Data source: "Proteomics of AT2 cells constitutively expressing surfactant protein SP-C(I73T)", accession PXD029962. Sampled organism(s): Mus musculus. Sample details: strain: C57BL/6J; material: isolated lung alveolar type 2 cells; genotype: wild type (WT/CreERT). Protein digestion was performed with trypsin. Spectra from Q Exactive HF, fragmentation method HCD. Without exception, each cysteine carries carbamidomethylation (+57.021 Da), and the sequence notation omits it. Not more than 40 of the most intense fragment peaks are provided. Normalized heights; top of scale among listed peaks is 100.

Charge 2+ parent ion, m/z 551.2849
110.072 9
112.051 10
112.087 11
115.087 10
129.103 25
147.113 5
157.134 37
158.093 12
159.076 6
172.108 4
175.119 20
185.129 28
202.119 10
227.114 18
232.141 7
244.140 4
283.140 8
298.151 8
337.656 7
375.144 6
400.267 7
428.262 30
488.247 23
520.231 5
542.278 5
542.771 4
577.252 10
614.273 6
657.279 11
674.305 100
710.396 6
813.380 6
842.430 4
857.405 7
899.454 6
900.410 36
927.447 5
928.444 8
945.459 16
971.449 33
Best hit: IASRPGQCGR
Conf.: 0.99
PTMs: only the fixed ones | Chemical formula: C43H76N18O14S | Cleavages seen: 7 of 9 | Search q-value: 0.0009 | Source protein: Small ribosomal subunit protein eS8 (Rps8, P62242) | Residues: 175-184 | Taxon: Mus musculus | Observed mass: 1100.555 Da | Specificity: one end was not made by the enzyme | Residues whose order the peaks leave open: I1-A2, S3-R4
Ions assigned:
imm R-NH3	112.087
a2	157.134
y1-NH3	158.093
internal AS	159.076
y1	175.119
b2	185.129
y2	232.141
internal SR	244.140
internal PGQ	283.140
y6++	337.656
y3-NH3	375.144
a4	400.267
b4	428.262
y4	520.231
precursor-H2O++	542.278
precursor-NH3++	542.771
y5	577.252
y6-NH3	657.279
y6	674.305
b7	710.396
y7-NH3	813.380
a9	899.454
y8-NH3	900.410
b9	927.447
y9-NH3	971.449